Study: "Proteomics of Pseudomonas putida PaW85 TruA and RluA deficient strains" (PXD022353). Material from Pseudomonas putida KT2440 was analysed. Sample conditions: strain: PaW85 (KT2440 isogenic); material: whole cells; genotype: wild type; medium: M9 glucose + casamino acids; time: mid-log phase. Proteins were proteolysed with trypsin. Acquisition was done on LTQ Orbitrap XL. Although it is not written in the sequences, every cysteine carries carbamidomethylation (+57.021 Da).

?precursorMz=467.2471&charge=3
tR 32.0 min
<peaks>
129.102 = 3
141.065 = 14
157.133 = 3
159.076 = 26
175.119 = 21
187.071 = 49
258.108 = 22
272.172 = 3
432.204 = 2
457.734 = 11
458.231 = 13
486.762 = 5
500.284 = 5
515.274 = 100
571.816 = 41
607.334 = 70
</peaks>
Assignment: GEALGGETKPERR (confidence 90%)
Modified residues: none; Theoretical neutral mass: 1398.7215 Da; Precursor error: -1.5 ppm; Intensity explained: 86%; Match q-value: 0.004; Taxon: Pseudomonas putida; Measured neutral mass: 1398.719 Da
Ions assigned:
<peaks>
129.102 = 3 n/a
141.065 = 14 n/a
157.133 = 3 n/a
159.076 = 26 a2
175.119 = 21 y1
187.071 = 49 b2
258.108 = 22 b3
272.172 = 3 n/a
432.204 = 2 n/a
457.734 = 11 n/a
458.231 = 13 n/a
486.762 = 5 y8++
500.284 = 5 n/a
515.274 = 100 y9++
571.816 = 41 y10++
607.334 = 70 y11++
</peaks>